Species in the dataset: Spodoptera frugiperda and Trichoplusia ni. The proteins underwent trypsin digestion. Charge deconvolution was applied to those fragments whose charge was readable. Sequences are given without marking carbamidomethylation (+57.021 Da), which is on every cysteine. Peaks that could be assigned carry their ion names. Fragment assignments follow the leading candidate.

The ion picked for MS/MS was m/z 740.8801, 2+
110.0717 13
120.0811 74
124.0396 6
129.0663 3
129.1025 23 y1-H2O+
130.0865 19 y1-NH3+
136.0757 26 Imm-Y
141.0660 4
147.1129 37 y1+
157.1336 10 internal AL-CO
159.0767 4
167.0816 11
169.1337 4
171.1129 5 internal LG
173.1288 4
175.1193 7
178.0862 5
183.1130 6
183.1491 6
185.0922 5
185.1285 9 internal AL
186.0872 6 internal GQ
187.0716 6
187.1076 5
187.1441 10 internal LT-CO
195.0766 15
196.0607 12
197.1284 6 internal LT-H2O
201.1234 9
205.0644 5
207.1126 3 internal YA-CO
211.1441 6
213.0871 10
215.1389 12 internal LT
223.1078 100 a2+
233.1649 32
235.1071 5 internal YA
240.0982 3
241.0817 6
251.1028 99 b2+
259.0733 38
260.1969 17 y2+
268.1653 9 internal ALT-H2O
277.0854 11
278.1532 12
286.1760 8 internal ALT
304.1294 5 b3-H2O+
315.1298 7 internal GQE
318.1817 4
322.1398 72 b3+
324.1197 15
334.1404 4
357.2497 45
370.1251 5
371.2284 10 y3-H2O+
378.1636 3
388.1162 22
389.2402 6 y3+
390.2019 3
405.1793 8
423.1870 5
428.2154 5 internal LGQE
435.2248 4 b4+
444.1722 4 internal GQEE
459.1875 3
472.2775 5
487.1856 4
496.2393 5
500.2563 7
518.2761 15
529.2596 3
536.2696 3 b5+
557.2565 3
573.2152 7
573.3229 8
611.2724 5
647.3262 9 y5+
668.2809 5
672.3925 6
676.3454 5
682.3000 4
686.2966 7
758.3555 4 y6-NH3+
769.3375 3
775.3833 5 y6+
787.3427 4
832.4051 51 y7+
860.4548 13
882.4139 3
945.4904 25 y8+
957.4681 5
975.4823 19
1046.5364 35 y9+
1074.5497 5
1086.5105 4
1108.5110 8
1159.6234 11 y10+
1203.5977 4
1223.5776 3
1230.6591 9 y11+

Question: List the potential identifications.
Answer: SYALTLGQEEEIK [confident]

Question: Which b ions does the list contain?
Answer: b2, b3, b4 and b5.